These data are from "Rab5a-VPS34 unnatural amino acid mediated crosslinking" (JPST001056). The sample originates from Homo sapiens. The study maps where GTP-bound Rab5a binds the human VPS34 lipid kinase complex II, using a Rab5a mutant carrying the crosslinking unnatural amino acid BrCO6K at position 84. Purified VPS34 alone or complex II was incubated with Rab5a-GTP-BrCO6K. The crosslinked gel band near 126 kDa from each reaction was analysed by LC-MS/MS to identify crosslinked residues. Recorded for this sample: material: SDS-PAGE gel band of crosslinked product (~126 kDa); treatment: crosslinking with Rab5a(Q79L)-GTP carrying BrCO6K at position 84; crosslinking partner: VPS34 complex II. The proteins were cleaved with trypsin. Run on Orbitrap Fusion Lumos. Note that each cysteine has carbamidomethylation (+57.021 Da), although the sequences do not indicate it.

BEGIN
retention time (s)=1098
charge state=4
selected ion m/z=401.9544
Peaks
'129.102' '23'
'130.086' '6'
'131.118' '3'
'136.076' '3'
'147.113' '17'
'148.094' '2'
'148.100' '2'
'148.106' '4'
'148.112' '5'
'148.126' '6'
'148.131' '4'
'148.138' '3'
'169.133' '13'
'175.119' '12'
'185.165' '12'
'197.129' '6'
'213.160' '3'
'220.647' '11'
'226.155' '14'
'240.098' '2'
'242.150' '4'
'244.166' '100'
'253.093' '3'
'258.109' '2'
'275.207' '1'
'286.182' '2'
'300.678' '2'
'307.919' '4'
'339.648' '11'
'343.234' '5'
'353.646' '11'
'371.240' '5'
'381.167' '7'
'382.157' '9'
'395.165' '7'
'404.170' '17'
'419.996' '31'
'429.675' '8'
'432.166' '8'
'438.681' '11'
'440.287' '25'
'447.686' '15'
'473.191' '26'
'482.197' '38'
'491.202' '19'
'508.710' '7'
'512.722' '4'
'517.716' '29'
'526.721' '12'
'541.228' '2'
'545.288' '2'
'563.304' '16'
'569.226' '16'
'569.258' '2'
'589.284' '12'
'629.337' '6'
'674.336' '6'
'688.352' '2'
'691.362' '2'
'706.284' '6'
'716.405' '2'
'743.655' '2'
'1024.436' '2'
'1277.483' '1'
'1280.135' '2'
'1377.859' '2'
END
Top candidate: CDRHHTSSAIPVPK
How sure: confident, 99%
PTMs: only the fixed ones; Molecular formula: C67H109N23O21S; Calculated mass: 1603.7889 Da; Precursor error: -0.3 ppm; Share of listed intensity explained: 63%; Bonds covered: 11 of 13; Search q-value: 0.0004; Protein: UV radiation resistance-associated gene protein (UVRAG, Q9P2Y5); Order taken from the database: C1-R3
Peak identities: 129.102 [y1-H2O] | 130.086 [y1-NH3] | 147.113 [y1] | 169.133 [int. PV-CO] | 197.129 [int. PV] | 220.647 [y4++] | 226.155 [y2-H2O] | 244.166 [y2] | 343.234 [y3] | 353.646 [b5++] | 395.165 [b6-H2O++] | 404.170 [b6++] | 432.166 [b3] | 438.681 [b7-H2O++] | 440.287 [y4] | 447.686 [b7++] | 482.197 [b8-H2O++] | 491.202 [b8++] | 517.716 [b9-H2O++] | 526.721 [b9++] | 541.228 [a4] | 569.226 [b4] | 706.284 [b5]